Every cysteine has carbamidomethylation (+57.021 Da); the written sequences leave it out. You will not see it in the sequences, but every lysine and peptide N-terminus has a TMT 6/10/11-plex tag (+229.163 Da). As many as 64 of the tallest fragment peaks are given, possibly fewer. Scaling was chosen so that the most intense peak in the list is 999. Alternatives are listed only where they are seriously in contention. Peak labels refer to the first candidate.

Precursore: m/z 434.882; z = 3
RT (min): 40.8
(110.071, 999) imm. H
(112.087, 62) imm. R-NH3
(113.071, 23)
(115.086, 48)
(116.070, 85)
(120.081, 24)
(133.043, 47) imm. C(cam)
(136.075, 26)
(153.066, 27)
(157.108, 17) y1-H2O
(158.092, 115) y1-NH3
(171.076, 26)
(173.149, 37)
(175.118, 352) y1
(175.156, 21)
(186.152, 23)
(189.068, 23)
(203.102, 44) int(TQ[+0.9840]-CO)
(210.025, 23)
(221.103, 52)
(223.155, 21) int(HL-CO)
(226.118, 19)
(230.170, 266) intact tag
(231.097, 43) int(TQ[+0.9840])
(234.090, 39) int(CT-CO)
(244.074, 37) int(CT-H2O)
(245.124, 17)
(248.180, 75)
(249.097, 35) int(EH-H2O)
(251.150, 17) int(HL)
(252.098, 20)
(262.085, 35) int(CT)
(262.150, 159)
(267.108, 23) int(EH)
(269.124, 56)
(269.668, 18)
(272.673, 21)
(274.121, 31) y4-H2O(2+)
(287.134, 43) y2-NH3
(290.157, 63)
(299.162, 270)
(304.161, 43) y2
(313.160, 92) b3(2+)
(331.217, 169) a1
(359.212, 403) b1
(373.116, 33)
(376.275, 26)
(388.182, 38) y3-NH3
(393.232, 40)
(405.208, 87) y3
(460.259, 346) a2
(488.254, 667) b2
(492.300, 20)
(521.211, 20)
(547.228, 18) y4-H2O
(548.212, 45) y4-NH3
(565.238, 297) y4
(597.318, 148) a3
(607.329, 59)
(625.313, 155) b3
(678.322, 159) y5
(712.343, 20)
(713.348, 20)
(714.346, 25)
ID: EEHLCTQ[+0.9840]R - 99%
Modifications: deamidation on Q7 | Molecular formula: C50[13C]4H88N15[15N]O19S | Bond coverage: 7 of 7 | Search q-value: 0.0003 | Protein: Isoform 2 of Tropomyosin alpha-3 chain (TPM3, P06753-2) | Residues: 229-236 | Order not fixed by the main ion series: none

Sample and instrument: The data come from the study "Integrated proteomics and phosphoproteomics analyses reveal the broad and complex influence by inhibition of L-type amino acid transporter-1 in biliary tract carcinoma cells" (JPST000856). In terms of species, the sample is from Homo sapiens. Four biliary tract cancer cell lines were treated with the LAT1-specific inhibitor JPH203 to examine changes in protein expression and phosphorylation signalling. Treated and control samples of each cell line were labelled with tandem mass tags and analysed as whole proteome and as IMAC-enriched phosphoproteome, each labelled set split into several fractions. Experimental condition: strain: HuCCT1; material: biliary tract cancer cells; extract: whole proteome. The sample was digested using trypsin. The peptides were measured on Q Exactive.